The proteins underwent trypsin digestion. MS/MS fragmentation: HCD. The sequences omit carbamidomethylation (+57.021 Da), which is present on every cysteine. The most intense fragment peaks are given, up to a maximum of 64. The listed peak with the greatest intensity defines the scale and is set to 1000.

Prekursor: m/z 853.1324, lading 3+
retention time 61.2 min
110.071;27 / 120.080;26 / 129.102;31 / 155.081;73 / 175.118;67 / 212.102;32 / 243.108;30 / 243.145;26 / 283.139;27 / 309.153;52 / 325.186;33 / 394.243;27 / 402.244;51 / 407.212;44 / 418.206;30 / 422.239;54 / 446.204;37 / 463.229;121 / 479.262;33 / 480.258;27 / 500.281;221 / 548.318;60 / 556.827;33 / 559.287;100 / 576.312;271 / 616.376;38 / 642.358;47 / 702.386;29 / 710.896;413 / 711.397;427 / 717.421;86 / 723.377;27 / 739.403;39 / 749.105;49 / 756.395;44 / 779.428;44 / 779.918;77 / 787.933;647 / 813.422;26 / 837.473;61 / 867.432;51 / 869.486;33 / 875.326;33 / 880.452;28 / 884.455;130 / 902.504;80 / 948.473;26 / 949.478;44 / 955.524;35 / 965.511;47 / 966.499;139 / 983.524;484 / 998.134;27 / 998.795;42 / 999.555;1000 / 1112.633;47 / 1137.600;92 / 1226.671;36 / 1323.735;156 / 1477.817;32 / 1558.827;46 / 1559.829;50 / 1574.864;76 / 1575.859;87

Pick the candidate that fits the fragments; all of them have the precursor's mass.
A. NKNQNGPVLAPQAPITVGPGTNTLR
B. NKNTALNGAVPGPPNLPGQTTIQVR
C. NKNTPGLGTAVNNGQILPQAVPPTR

Chosen: B (NKNTALNGAVPGPPNLPGQTTIQVR). Ion matches (b and y): 3 for A, 28 for B and 2 for C.

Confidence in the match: high
Peak annotations: 175.12 (y1 +R); 402.24 (y3 +QV); 616.38 (y5 +TI); 717.42 (y6 +T); 902.50 (y8 +GQ); 999.56 (y9 +P); 500.28 (y9²⁺); 1112.63 (y10 +L); 556.83 (y10²⁺); 1226.67 (y11 +N); 1323.74 (y12 +P); 710.90 (y13²⁺ +P); 1477.82 (y14 +G); 739.40 (y14²⁺); 1574.86 (y15 +P); 787.93 (y15²⁺); 837.47 (y16²⁺ +V); 243.15 (b2 +NK); 642.36 (b6); 756.40 (b7 +N); 813.42 (b8 +G); 407.21 (b8²⁺); 884.46 (b9 +A); 983.52 (b10 +V); 1137.60 (b12 +PG); 723.38 (b15²⁺ +PPN); 1558.83 (b16 +L); 779.92 (b16²⁺); 702.39 (y13-NH3²⁺); 779.43 (y15-NH3²⁺); 867.43 (b9-NH3); 965.51 (b10-H2O); 966.50 (b10-NH3); 955.52 (a10); 155.08 (internal PG); 212.10 (internal PN); 243.11 (internal NGA); 283.14 (internal PGQ); 309.15 (internal PPN); 325.19 (internal PNL); 422.24 (internal PPNL); 463.23 (internal PGPPN); 479.26 (internal PNLPG); 576.31 (internal PGPPNL); 711.40 (y13²⁺ isotope); 1559.83 (b16 isotope); 1575.86 (y15 isotope)